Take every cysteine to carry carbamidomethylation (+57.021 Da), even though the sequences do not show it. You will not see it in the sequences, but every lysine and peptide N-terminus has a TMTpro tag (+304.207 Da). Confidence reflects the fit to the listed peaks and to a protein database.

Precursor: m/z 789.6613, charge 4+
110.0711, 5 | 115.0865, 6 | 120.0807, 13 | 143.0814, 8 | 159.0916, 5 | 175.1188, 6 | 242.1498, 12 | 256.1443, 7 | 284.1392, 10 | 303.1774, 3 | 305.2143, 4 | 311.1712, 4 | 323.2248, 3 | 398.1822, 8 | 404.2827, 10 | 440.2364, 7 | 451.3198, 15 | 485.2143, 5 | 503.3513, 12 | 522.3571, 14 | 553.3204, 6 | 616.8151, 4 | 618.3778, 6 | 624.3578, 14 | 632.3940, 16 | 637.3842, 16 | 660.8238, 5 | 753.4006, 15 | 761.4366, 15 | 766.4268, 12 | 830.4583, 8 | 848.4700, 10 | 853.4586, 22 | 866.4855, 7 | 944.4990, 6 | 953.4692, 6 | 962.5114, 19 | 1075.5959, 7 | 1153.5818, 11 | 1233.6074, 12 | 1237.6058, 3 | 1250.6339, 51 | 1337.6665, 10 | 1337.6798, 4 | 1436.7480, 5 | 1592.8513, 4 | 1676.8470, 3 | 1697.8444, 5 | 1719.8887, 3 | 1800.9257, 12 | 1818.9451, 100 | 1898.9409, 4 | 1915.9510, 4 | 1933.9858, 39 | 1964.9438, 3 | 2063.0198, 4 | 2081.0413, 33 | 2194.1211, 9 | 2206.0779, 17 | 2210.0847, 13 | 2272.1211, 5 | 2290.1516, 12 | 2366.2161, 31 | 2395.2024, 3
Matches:
1. VVEESNLFDPERPSLGSELEALHQR (confidence 99%)
Modified residues: only the fixed ones
Calculated monoisotopic mass: 3154.6219 Da
Error: -1.9 ppm
Protein: ATP-binding cassette sub-family A member 2 (Abca2, Q9ESR9)
Measured neutral mass: 3154.616 Da
Order taken from the database: P10-E11, P13-E18
Labelled peaks:
| m/z | ion |
|---|---|
| 110.07 | imm. H |
| 120.08 | imm. F |
| 175.12 | y1+ |
| 303.18 | y2+ |
| 305.21 | intact tag |
| 404.28 | b1+ |
| 440.24 | y3+ |
| 503.35 | b2+ |
| 553.32 | y4+ |
| 624.36 | y5+ |
| 632.39 | b3+ |
| 753.40 | y6+ |
| 761.44 | b4+ |
| 830.46 | b5-H2O+ |
| 848.47 | b5+ |
| 866.49 | y7+ |
| 944.50 | b6-H2O+ |
| 962.51 | b6+ |
| 1075.60 | b7+ |
| 1337.68 | b9+ |
| 1436.75 | y13+ |
| 1592.85 | y14+ |
| 1719.89 | b12+ |
| 1800.93 | y16-H2O+ |
| 1818.95 | y16+ |
| 1915.95 | y17-H2O+ |
| 1933.99 | y17+ |
| 2063.02 | y18-H2O+ |
| 2081.04 | y18+ |
| 2194.12 | y19+ |
| 2290.15 | b18+ |
| 2395.20 | y21+ |

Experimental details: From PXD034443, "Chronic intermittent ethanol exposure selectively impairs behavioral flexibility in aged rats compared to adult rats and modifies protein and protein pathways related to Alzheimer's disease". Derived from Rattus norvegicus. Sample details: material: hippocampus; time: young adult (8 weeks old at start); tmt mix: ethanol gavage and water gavage rats; fraction: 16. Peptides were produced with trypsin as the protease. Instrument used: Q Exactive HF.